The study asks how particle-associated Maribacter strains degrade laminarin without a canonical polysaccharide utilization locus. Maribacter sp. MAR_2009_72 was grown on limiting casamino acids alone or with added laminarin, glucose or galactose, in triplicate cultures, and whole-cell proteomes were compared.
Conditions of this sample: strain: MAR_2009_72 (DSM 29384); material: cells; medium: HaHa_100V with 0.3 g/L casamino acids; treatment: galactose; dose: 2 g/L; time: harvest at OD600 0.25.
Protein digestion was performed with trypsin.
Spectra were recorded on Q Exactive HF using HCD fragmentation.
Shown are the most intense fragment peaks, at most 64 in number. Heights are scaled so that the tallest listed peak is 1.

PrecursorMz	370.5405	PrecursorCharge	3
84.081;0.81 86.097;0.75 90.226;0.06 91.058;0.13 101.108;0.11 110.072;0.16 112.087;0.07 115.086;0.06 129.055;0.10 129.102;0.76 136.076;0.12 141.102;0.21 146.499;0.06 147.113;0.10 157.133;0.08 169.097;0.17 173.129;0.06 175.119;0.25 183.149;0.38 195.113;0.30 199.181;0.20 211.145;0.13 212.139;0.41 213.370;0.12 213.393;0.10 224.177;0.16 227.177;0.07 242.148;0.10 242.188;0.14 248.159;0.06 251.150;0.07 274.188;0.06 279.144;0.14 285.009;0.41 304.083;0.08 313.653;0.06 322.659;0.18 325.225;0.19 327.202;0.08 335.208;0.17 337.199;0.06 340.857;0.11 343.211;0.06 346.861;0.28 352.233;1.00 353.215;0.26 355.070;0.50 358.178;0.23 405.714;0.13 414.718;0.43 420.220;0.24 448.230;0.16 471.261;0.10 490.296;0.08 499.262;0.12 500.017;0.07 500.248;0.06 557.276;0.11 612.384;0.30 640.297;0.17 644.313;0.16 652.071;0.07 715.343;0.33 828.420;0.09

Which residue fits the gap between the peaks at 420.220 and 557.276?
The gap is 137.056, which matches histidine (H), residue mass 137.059.

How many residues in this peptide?
Its length is 11 residues.

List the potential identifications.
APIIASHSSAR, probability 99%

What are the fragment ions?
L/I immonium: 86.097
y8(2+): 414.718
y7: 715.343
y10(3+): 346.861
y1: 175.119
y4: 420.220
y7(2+): 358.178
a2: 141.102
y6(2+): 322.659
b2: 169.097
H immonium: 110.072
y6: 644.313
y5(2+): 279.144
y8-H2O(2+): 405.714
y5: 557.276
y9(2+): 471.261
y8: 828.420
R-NH3 immonium: 112.087
y6-H2O(2+): 313.653